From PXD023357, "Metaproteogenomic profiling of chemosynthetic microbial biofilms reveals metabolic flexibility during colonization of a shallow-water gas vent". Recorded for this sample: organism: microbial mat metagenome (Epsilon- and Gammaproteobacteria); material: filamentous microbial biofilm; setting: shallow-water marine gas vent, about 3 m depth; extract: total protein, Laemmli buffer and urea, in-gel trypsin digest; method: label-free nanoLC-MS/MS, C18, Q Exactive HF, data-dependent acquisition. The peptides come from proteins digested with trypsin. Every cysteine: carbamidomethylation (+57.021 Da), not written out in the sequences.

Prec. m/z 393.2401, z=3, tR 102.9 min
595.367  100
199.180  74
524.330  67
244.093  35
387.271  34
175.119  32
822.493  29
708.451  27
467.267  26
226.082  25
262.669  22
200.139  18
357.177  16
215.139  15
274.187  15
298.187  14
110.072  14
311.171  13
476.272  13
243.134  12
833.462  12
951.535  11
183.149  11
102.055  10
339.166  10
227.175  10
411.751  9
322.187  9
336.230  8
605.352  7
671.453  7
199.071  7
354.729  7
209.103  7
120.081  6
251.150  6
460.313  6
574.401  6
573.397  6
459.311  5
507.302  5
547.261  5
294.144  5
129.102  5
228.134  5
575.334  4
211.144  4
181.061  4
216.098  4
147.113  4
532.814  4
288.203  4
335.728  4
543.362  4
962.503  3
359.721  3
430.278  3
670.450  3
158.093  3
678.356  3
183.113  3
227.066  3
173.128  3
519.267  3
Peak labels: 102.055 Imm-E, 110.072 Imm-H, 158.093 y1-NH3, 175.119 y1, 199.180 a2, 200.139 int. NI-CO, 209.103 int. AH, 215.139 int. IE-CO, 216.098 int. EN-CO, 226.082 int. EN-H2O, 227.175 b2, 228.134 int. NI, 243.134 int. IE, 244.093 int. EN, 251.150 int. HL, 262.669 y4^2, 274.187 y2, 298.187 y5^2, 322.187 int. IAH, 339.166 int. IEN-H2O, 354.729 y6^2, 357.177 int. IEN, 387.271 y3, 411.751 y7^2, 467.267 y8-H2O^2, 476.272 y8^2, 507.302 y4-NH3, 524.330 y4, 532.814 y9^2, 595.367 y5, 708.451 y6, 822.493 y7, 951.535 y8
Call: LIENIAHLVR - almost certain
Chemical formula: C53H92N16O14
Monoisotopic mass: 1176.6979 Da
Precursor mass error: +0.5 ppm
Share of listed intensity explained: 81%
Cleavages seen: 9 of 9
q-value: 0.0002
Observed mass: 1176.698 Da